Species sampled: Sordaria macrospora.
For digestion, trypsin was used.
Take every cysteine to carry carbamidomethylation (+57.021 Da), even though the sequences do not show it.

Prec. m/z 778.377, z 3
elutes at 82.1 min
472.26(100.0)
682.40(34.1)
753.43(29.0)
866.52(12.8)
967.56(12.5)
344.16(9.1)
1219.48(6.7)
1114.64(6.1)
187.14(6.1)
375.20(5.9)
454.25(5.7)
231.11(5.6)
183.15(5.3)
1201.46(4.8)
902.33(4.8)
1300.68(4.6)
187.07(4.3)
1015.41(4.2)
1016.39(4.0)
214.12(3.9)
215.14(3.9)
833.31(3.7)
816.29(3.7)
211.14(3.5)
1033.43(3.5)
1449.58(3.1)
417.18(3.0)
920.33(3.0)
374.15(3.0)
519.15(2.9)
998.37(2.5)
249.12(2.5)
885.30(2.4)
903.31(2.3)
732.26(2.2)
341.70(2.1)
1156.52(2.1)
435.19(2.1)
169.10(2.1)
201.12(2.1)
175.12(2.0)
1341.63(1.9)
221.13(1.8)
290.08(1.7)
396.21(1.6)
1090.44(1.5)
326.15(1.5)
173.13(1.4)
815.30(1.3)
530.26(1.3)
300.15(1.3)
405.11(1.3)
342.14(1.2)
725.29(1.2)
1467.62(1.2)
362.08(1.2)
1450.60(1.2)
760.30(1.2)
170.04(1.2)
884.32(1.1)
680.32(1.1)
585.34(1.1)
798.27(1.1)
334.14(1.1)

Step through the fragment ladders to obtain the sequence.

Precursor m/z = 778.377, charge = 3+, neutral mass = 2332.109 Da.

y series, read from the C-terminus, starting from water plus a proton (19.018):
y? 375.20: +356.18 = a gap, left open
y? 472.26: +97.06 = P
y? 585.34: +113.08 = L/I
y? 682.40: +97.06 = P
y? 753.43: +71.03 = A
y? 866.52: +113.09 = L/I
y? 967.56: +101.04 = T
y? 1114.64: +147.08 = F
y? 1300.68: +186.04 = a gap, left open
From the final y ion to the whole peptide (MH+): 1032.44 = a gap, left open

b series read N-terminus first; origin at a proton (1.007):
b2 214.12: +213.11 = tentatively G + R, or N + V, order unknown
b3 374.15: +160.03 = C(+57.02)
b? 732.26: +358.11 = a gap, left open
b? 833.31: +101.05 = T
b? 920.33: +87.02 = S
b? 1033.43: +113.10 = L/I
b? 1090.44: +57.01 = G
b? 1219.48: +129.04 = E

That gives [gap 213.11]C[gap 358.11]TSLGEFTLAPLP[gap 356.18]; these steps do not settle the rest. I and L are not distinguished.

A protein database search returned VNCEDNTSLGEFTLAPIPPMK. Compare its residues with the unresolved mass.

VN weighs 213.111, for the gap of 213.11.
EDN weighs 358.112, for the gap of 358.11.
PMK weighs 356.188, for the gap of 356.18.
Whole peptide: calculated 2332.108 Da, measured 2332.109.

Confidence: confident, 99%
Marked peaks:
- 375.20: y3+
- 472.26: y4+
- 585.34: y5+
- 682.40: y6+
- 341.70: y6++
- 753.43: y7+
- 866.52: y8+
- 967.56: y9+
- 1114.64: y10+
- 1300.68: y12+
- 214.12: b2+
- 374.15: b3+
- 732.26: b6+
- 833.31: b7+
- 920.33: b8+
- 1033.43: b9+
- 1090.44: b10+
- 1219.48: b11+
- 1467.62: b13+
- 454.25: y4-H2O+
- 815.30: b7-H2O+
- 816.29: b7-NH3+
- 902.33: b8-H2O+
- 903.31: b8-NH3+
- 1015.41: b9-H2O+
- 1016.39: b9-NH3+
- 1201.46: b11-H2O+
- 1449.58: b13-H2O+
- 1450.60: b13-NH3+
- 169.10: internal AP
- 173.13: internal SL-CO
- 183.15: internal PI-CO
- 187.07: internal GE
- 187.14: internal TL-CO
- 201.12: internal SL
- 211.14: internal PI
- 215.14: internal TL
- 221.13: internal FT-CO
- 231.11: internal FT-H2O
- 249.12: internal FT
- 290.08: internal CE
- 300.15: internal LGE
- 326.15: internal PPM
- 334.14: internal GEF
- 405.11: internal CED
- 435.19: internal GEFT
- 519.15: internal NCED